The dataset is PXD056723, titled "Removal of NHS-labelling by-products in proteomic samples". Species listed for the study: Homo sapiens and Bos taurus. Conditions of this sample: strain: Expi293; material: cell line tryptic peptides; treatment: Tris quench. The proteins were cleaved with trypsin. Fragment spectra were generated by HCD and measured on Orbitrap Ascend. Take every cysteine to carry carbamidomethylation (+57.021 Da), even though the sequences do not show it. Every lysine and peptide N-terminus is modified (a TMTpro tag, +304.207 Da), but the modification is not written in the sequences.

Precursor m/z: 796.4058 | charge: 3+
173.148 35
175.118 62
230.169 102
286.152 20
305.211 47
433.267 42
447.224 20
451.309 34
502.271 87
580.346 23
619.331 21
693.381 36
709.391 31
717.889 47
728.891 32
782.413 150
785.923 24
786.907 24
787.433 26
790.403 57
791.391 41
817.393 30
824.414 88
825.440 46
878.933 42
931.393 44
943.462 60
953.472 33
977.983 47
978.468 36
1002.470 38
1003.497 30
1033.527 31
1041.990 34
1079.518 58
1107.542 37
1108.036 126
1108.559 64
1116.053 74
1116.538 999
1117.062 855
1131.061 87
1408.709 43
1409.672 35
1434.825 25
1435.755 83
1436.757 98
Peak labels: [(782.41, "y10^2"), (824.41, "b4"), (502.27, "y4"), (175.12, "y1"), (790.40, "p-H2O^3"), (717.89, "y9^2"), (977.98, "y13^2"), (433.27, "b1"), (1002.47, "y8"), (693.38, "b6^2"), (953.47, "b5"), (728.89, "b7^2"), (709.39, "b3"), (817.39, "y6"), (785.92, "b8^2"), (580.35, "b2"), (286.15, "y2-NH3")]
ID: QFEDEKANWEAQQR, 99%
Modifications: only the fixed ones
Theoretical neutral mass: 2386.2163 Da
Share of listed intensity explained: 21%
Order not shown by the fragments: W9-E10, A11-Q13